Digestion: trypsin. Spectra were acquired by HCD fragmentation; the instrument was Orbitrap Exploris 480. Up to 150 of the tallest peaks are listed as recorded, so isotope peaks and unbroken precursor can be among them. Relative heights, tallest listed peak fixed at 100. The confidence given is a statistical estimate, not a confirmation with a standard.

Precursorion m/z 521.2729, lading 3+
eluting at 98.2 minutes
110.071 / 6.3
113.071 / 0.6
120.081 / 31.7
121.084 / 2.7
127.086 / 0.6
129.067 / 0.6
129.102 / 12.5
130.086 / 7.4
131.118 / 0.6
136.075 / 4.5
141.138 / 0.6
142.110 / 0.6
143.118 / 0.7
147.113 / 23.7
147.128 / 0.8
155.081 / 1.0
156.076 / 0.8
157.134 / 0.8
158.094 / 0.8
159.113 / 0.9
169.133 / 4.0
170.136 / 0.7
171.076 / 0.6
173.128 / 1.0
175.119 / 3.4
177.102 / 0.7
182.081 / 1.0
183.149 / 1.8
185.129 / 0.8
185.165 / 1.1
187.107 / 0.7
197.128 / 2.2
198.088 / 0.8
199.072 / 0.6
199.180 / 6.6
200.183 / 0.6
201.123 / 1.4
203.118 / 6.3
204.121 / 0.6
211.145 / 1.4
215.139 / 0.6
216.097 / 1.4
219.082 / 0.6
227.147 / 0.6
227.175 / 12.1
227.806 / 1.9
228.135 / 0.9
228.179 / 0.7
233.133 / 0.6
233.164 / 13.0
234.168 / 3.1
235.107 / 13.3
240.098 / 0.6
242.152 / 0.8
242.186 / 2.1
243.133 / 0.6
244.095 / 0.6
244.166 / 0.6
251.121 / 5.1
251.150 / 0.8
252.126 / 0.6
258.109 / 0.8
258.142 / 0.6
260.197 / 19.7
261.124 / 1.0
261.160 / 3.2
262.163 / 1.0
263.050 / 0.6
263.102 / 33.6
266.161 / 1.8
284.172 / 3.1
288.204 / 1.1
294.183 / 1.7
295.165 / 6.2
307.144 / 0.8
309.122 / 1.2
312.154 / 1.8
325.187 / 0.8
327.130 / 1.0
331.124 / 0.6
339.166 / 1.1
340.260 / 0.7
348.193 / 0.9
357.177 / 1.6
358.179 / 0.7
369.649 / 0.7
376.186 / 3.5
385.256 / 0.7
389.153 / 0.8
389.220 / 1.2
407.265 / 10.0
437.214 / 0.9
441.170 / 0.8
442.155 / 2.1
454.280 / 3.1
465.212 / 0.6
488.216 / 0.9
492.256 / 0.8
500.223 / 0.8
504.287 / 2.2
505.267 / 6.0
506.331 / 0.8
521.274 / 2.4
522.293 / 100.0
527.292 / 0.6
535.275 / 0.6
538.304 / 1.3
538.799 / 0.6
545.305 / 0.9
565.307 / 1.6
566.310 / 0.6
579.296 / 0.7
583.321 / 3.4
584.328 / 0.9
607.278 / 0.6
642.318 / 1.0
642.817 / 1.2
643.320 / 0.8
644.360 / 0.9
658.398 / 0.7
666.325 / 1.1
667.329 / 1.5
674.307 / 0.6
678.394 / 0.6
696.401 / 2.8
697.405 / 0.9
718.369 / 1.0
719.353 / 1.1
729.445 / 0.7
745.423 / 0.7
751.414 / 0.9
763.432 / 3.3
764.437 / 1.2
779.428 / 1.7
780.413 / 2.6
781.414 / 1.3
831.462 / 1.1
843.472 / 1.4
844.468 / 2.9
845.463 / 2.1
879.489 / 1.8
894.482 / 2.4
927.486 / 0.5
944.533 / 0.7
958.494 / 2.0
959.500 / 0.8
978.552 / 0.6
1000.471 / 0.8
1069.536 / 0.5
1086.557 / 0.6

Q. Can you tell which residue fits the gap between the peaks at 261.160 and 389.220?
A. The observed gap, 128.060, agrees with the residue mass of glutamine (Q), 128.059.

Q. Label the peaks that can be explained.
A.
- imm. H, 110.071
- imm. F, 120.081
- imm. F 13C, 121.084
- y1-H2O, 129.102
- y1-NH3, 130.086
- y1, 147.113
- a2, 233.164
- a2 13C, 234.168
- b2, 261.160
- b2 13C, 262.163
- y2-H2O, 266.161
- y2, 284.172
- int SQD, 331.124
- int DFL, 376.186
- b3, 389.220
- int EGLH, 437.214
- y4, 454.280
- precursor^3, 521.274
- y9-NH3^2, 535.275
- y5-H2O, 565.307
- y5-H2O 13C, 566.310
- y5, 583.321
- y5 13C, 584.328
- y11-H2O^2, 642.318
- y11-NH3^2, 642.817
- y11-NH3^2 13C, 643.320
- y6-H2O, 678.394
- y6, 696.401
- y6 13C, 697.405
- y7, 843.472
- y8, 958.494
- y8 13C, 959.500
- y9-NH3, 1069.536
- y9, 1086.557

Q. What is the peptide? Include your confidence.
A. FIQSQDFLEGLHK, 99%

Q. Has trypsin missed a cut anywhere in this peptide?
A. None.

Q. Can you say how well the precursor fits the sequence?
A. Referenced to the computed m/z of 521.2718, the error is +2.1 ppm.